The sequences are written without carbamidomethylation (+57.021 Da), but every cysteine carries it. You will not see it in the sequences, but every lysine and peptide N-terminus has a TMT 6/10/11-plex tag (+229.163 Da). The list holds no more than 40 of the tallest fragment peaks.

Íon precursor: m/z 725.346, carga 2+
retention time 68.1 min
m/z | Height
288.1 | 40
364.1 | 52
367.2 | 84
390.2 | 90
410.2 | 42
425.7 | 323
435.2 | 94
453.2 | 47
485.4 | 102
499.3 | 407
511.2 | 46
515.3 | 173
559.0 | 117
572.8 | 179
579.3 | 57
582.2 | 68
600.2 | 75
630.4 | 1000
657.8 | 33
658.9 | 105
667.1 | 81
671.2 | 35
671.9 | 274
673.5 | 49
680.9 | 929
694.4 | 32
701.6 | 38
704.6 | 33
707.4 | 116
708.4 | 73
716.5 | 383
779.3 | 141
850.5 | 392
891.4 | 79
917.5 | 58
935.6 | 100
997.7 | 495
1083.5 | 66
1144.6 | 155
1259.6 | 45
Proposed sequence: HPDEAAFFDTA
Certainty: confident
Modified residues: only the fixed ones
Monoisotopic mass: 1448.6775 Da
Bond coverage: 8 of 10
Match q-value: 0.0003
Taxon: Homo sapiens
Specificity: one end was not made by the enzyme
Residues the ladder does not order: P2-D3, E4-A5
Marked peaks:
453.2  y4
600.2  y5
671.2  y6
1083.5  y10
367.2  b1
579.3  b3
779.3  b5
390.2  b5++
850.5  b6
425.7  b6++
997.7  b7
499.3  b7++
1144.6  b8
572.8  b8++
1259.6  b9
630.4  b9++
680.9  b10++
288.1  y3-H2O
435.2  y4-H2O
582.2  y5-H2O
671.9  b10-H2O++
716.5  p-H2O++

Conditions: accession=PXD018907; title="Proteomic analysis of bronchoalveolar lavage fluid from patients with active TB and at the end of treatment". The sample analysed here came from Homo sapiens. Proteins were digested with trypsin. Fragmentation was carried out by CID, with Orbitrap Fusion Lumos as the instrument. Fragment m/z values are accurate only to about 0.5.